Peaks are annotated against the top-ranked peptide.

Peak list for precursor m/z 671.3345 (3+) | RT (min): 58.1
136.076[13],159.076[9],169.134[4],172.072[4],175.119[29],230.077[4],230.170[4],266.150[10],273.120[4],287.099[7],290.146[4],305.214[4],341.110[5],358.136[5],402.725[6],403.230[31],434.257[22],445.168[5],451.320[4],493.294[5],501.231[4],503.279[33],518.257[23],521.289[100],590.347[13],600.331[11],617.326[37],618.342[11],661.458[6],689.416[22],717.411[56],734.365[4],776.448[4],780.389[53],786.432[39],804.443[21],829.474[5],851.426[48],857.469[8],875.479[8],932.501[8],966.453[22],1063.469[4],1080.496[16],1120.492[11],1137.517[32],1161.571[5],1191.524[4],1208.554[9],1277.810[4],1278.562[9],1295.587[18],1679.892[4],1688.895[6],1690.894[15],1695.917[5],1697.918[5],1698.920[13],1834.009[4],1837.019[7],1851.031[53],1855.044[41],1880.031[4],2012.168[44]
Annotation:
immonium Y	136.08
int SA	159.08
int GN	172.07
y1	175.12
int ND	230.08
y2-NH3	273.12
int GND	287.10
y2	290.15
tag ion	305.21
int AGND	358.14
y3	403.23
b1	434.26
a2	493.29
y4-NH3	501.23
b2-H2O	503.28
y4	518.26
b2	521.29
a3	590.35
b3-H2O	600.33
y5	617.33
b3	618.34
a4	689.42
b4	717.41
a5	776.45
y6	780.39
b5-H2O	786.43
b5	804.44
y7	851.43
b6-H2O	857.47
b6	875.48
b7	932.50
y8	966.45
y9-NH3	1063.47
y9	1080.50
y10-NH3	1120.49
y10	1137.52
b9	1161.57
y11-NH3	1191.52
y11	1208.55
y12-NH3	1278.56
y12	1295.59
Proposed peptide: (tmtpro)-ESPVSAGNDAYVDLDR
Certainty: almost certain
Molecular formula: C79[13C]7H135N21[15N]2O32 | Theoretical neutral mass: 2010.9819 Da | Precursor error: -0.1 ppm | Explained intensity: 75% | Cleavages seen: 15 of 15 | Precursor neutral mass: 2010.982 Da | Residues whose order the peaks leave open: none

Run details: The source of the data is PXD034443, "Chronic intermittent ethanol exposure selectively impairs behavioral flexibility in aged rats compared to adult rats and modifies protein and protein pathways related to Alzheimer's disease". Organism(s): Rattus norvegicus. Sample conditions: material: hippocampus; time: aged (70 weeks old at start); tmt mix: ethanol gavage and water gavage rats; fraction: 7. Proteolysis: trypsin. The experiment used Q Exactive HF as its mass spectrometer.